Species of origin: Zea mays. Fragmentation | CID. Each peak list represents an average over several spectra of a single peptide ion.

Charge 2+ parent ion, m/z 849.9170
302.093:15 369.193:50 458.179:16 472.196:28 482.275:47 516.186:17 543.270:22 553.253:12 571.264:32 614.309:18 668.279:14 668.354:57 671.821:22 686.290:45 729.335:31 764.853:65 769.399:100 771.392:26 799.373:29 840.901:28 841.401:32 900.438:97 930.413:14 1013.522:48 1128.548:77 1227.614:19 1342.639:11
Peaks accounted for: y3 = 369.193, y4 = 482.275, y5 = 668.354, y6 = 769.399, y7 = 900.438, y8 = 1013.522, y9 = 1128.548, y10 = 1227.614, y10^2 = 614.309, y11 = 1342.639, y11^2 = 671.821, y12^2 = 729.335, y13^2 = 764.853, b5 = 472.196, b6 = 571.264, b7 = 686.290, b8 = 799.373, b9 = 930.413, b6-H2O = 553.253, b7-H2O = 668.279, a6 = 543.270, precursor-H2O^2 = 840.901, internal ADD = 302.093, precursor-H2O^2+i = 841.401
Putative IDs:
- GIADDVDLMTWLHGR (99%)
Theoretical neutral mass: 1697.8195 Da; Explained intensity: 94%; Cleavages seen: 11 of 14; Residues whose order the peaks leave open: G1-I2, H13-R15